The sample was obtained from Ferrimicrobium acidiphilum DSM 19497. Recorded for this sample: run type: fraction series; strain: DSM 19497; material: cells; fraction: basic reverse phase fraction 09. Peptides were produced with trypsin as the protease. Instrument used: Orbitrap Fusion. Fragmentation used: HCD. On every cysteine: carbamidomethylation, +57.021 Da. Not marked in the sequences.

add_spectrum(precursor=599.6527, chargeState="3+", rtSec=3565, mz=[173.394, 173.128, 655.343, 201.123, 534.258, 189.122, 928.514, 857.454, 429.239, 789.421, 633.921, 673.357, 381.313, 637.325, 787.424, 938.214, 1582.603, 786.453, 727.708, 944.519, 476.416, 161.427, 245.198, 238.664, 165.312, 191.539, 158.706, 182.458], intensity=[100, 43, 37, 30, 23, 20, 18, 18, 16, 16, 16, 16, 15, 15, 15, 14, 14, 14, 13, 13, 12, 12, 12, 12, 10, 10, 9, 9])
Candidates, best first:
* SLSAAATAIAAFVGFTEVA (low)
Annotated peaks: 189.122 [y2]; 201.123 [b2]; 673.357 [b8]; 928.514 [b11]; 655.343 [b8-H2O]; 173.128 [a2]